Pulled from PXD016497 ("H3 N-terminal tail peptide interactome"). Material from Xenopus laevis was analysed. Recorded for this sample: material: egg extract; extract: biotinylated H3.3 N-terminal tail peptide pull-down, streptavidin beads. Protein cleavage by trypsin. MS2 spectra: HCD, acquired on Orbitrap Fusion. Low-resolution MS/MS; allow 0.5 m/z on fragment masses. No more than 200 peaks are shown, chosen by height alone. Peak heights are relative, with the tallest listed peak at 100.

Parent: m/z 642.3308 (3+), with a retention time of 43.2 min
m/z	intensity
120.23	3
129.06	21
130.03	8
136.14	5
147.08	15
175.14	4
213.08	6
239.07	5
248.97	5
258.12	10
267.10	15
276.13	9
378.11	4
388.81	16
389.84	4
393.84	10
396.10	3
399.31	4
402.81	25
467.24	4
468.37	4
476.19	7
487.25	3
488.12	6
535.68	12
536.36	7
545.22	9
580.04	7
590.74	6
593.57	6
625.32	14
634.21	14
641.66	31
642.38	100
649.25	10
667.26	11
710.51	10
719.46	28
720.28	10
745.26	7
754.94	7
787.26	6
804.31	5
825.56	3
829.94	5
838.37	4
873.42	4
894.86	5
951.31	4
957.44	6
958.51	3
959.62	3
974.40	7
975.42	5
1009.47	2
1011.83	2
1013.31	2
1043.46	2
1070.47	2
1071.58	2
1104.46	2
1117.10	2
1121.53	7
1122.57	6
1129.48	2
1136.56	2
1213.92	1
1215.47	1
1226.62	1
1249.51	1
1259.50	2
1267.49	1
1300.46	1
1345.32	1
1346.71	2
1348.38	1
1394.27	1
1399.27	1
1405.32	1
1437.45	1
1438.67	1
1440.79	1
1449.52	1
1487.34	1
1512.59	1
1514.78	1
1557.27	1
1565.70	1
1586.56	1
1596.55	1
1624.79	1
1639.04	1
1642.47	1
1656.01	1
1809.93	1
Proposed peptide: HEEAISHFTQSIGVIEK
Estimated confidence: 99%
Alternative assignments: nothing close
Modifications: none
Calculated mass: 1923.9690 Da
Error: +0.8 ppm
Intensity explained: 50%
Backbone bonds with an ion: 14 of 16
Measured neutral mass: 1923.971 Da
Residues whose order the peaks leave open: A4-I5, V14-I15
Ions assigned:
b13++ 719.46
b7++ 402.81
y1-H2O 129.06
y1 147.08
b2 267.10
b11-H2O++ 625.32
b11++ 634.21
b6 667.26
b6-H2O 649.25
b13-H2O++ 710.51
y5 545.22
y2 276.13
b8++ 476.19
y9 974.40
y10 1121.53
y7 745.26
b5 580.04
y9-NH3 957.44
y10 iso1 1122.57
b10++ 590.74
b16+++ 593.57
y9 iso1 975.42
a2 239.07
y16++ 894.86
b2-H2O 248.97
y15++ 829.94
b7 804.31
y8 873.42
b3-H2O 378.11
b8 951.31
b3 396.10
b15++ 825.56
imm. F 120.23
y9-NH3 iso1 958.51
y10-NH3 1104.46
b11-H2O 1249.51
b11 1267.49
b13 1437.45